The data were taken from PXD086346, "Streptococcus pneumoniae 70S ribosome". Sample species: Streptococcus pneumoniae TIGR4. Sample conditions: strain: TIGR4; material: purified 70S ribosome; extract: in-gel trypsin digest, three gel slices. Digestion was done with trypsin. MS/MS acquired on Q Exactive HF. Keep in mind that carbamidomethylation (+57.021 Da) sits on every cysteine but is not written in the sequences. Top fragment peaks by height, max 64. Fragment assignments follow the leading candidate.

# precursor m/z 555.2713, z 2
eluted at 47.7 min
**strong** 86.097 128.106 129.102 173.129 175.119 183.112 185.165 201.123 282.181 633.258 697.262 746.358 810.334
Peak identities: L/I immonium (86.097) | a(2) (173.129) | y(1) (175.119) | b(2)-H2O (183.112) | b(2) (201.123) | b(3)-H2O (282.181) | y(5) (697.262) | y(6) (810.334)
First choice: VTVIEM[+15.9949]MDR (0.60); alternatively VTVIEMM[+15.9949]DR (0.40)
From protein: Dihydrolipoyl dehydrogenase (SP_1161, A0A0H2UQ86) | Position in protein: 304-312